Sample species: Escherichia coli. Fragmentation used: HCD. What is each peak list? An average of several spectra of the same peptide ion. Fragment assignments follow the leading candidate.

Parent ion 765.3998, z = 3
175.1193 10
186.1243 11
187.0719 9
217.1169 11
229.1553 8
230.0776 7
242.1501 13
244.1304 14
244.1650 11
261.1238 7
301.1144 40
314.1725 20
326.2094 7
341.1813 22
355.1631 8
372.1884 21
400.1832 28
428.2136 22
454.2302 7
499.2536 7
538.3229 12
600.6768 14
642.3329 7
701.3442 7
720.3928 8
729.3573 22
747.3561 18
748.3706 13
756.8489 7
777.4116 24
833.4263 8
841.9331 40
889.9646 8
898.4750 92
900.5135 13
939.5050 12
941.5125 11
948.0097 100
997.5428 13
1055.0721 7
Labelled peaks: y1 (175.1193); y6 (642.3329); y9 (941.5125); y14(2+) (720.3928); y15(2+) (777.4116); y16(2+) (841.9331); y17(2+) (898.4750); y18(2+) (948.0097); y19(2+) (997.5428); b2 (187.0719); b3 (301.1144); b4 (400.1832); b5 (499.2536); y16-17(2+) (833.4263); y17-17(2+) (889.9646); y18-17(2+) (939.5050); a4 (372.1884); int(DN) (230.0776); int(DNVV) (428.2136)
Candidates, best first: {"ADNVVLENGGRLDVLSGHTATR": "99%"}
PTMs: none
Chemical formula: C95H160N32O34
Monoisotopic mass: 2293.1775 Da
Bonds covered: 10 of 21
Order taken from the database: A1-D2, G9-D13, V14-S16, G17-T21